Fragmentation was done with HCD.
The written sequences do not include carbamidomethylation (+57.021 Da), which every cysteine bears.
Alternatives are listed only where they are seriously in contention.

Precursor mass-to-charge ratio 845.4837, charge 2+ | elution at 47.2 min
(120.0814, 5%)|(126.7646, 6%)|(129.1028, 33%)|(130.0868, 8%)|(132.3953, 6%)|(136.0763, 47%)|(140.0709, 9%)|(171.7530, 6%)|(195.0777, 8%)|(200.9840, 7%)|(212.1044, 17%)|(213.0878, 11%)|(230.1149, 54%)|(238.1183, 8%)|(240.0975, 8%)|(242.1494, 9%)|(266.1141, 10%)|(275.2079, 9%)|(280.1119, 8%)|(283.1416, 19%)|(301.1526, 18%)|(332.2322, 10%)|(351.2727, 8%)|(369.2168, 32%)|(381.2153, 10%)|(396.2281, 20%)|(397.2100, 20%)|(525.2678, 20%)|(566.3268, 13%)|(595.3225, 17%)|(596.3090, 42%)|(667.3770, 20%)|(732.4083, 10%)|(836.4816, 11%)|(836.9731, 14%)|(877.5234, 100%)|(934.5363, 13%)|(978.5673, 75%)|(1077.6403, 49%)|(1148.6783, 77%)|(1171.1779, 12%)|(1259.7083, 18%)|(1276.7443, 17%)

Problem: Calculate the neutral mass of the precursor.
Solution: That works out to 1688.953 Da: (m/z − 1.00728) × 2.

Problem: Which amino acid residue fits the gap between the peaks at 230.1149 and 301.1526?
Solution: Here the gap is 71.0377, a match for alanine (A) with its residue mass of 71.0371.

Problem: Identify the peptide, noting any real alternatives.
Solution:
1) QTALQAVTPITSFGKK | very strong, 99%

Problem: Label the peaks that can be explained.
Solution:
* 120.08 = imm. F
* 129.10 = y1-H2O
* 130.09 = y1-NH3
* 212.10 = b2-H2O
* 213.09 = b2-NH3
* 230.11 = b2
* 242.15 = internal LQ
* 275.21 = y2
* 283.14 = b3-H2O
* 301.15 = b3
* 332.23 = y3
* 369.22 = internal AVTP
* 396.23 = b4-H2O
* 397.21 = b4-NH3
* 525.27 = b5-NH3
* 566.33 = y5
* 595.32 = b6-H2O
* 596.31 = b6-NH3
* 667.38 = y6
* 836.48 = precursor-H2O++
* 836.97 = precursor-NH3++
* 877.52 = y8
* 978.57 = y9
* 1077.64 = y10
* 1148.68 = y11
* 1259.71 = y12-NH3
* 1276.74 = y12

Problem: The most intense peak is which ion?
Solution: m/z 877.5234, ion y8, the last 8 residues (PITSFGKK), charge 1+.

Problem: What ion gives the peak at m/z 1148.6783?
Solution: mz=1148.6783; ion=y11; description=the last 11 residues (AVTPITSFGKK), charge 1+